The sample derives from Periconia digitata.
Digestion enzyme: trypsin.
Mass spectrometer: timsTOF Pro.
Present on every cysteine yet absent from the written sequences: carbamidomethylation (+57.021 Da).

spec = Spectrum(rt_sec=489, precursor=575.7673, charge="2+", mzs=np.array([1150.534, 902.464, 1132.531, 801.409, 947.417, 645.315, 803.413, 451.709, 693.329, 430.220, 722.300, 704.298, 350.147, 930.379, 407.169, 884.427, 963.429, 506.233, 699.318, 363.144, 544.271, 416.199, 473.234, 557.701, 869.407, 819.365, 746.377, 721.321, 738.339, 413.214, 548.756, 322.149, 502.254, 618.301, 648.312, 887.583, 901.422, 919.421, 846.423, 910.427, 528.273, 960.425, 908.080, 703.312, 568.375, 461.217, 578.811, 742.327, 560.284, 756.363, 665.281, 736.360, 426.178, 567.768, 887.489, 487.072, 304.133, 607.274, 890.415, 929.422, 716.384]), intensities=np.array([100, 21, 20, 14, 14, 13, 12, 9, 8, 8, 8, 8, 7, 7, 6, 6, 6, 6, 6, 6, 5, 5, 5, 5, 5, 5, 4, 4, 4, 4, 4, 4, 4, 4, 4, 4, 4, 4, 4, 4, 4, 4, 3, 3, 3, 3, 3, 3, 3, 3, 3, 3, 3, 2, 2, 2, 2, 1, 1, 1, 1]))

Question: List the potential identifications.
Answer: [Gln->pyro-Glu]-QHTGVTNPEGK (confidence 0.99)

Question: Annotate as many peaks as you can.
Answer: {"a3": 322.149, "b3": 350.147, "b4": 407.169, "b5": 506.233, "y5": 544.271, "b6": 607.274, "y6": 645.315, "a7": 693.329, "b7-H2O": 703.312, "b7-NH3": 704.298, "b7": 721.321, "y8": 801.409, "y9": 902.464, "a9": 919.421, "b9-H2O": 929.422, "b9-NH3": 930.379, "b9": 947.417}

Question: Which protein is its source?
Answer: Catalase-peroxidase (katG, A0A9W4U6S2), residues 35 to 45.

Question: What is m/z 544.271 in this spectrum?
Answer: m/z: 544.271 | Ion: y5 | Description: the last 5 residues (NPEGK), charge 1+

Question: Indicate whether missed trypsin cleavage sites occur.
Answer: No.

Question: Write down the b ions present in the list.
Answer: b3, b4, b5, b6, b7 and b9.